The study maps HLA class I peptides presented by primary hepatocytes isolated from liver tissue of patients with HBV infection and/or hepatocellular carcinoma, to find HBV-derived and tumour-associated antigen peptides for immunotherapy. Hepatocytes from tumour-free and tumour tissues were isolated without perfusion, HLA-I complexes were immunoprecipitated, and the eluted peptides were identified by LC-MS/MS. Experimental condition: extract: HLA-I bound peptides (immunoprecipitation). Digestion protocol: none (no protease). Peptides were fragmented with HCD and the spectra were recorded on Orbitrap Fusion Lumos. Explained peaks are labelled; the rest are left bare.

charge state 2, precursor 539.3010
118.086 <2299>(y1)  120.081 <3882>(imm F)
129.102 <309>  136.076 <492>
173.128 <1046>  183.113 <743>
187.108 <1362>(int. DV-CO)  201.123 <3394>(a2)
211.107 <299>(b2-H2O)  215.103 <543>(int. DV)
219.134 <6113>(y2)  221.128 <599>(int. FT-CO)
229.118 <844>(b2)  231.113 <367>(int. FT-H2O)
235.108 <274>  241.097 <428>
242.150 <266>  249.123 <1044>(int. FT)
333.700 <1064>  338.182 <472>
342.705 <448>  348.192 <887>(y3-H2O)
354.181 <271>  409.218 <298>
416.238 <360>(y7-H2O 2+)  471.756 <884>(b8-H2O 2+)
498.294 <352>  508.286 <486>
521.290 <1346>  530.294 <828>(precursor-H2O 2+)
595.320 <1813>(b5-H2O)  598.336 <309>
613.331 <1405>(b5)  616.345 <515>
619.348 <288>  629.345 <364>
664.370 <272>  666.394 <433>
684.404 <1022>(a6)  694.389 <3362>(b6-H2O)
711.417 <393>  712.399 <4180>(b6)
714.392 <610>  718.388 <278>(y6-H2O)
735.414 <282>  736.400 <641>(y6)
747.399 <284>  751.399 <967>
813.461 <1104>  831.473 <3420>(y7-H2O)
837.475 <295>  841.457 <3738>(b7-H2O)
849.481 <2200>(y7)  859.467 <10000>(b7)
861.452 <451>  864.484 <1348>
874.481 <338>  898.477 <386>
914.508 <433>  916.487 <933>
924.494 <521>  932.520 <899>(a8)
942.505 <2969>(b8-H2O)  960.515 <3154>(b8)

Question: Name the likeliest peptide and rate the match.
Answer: EVIRDVFTV [99%]

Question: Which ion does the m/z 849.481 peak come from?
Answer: The ion y7 accounts for m/z 849.481: the last 7 residues (IRDVFTV), charge 1+.

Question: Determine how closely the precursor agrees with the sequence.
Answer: The theoretical value, m/z 539.3006, yields a relative error of +0.8 ppm.

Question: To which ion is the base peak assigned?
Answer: m/z 859.467, ion b7, the first 7 residues (EVIRDVF), charge 1+.

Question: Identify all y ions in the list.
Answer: y1, y2, y6 and y7.